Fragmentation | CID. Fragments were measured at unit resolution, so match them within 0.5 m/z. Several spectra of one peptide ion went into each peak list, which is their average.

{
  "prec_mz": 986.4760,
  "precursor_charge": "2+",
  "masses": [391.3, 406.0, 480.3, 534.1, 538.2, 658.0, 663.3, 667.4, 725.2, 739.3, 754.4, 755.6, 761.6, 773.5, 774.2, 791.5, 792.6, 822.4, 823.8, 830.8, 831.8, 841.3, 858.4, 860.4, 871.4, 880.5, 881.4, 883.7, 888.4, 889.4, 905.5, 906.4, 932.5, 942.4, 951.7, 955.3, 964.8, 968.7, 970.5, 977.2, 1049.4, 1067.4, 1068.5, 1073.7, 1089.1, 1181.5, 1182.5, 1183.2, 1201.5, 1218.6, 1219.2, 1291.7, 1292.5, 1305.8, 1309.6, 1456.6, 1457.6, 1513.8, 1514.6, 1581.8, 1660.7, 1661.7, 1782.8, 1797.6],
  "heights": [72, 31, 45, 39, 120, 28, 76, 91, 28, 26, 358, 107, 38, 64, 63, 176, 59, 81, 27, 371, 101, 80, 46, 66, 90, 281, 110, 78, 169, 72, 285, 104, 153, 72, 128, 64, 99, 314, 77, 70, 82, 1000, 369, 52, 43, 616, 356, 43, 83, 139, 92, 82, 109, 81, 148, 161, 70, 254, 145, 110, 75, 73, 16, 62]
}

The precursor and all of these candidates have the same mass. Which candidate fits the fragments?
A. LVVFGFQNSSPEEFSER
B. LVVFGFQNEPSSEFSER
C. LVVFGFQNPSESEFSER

C, namely LVVFGFQNPSESEFSER. Matching b and y ions: 18 for A, 21 for B and 23 for C.

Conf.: 0.99
Fragment ions: y9 1067.4, y10 1181.5, y14²⁺ 830.8, y9 M+1 1068.5, y6 754.4, y10 M+1 1182.5, b8 905.5, y15²⁺ 880.5, y13 1513.8, b7 791.5, b8-NH3 888.4, y12 1456.6, y11 1309.6, b11 1218.6, y4 538.2, b14 1581.8, y11-NH3 1292.5, y6 M+1 755.6, b8 M+1 906.4, y5 667.4, y15-H2O²⁺ 871.4, b11-NH3 1201.5, y9-H2O 1049.4, b12 1305.8, y8 970.5, b6 663.3, y14 1660.7, y14 M+1 1661.7, y3 391.3, b8-NH3 M+1 889.4, y12 M+1 1457.6, b7-H2O 773.5, b7 M+1 792.6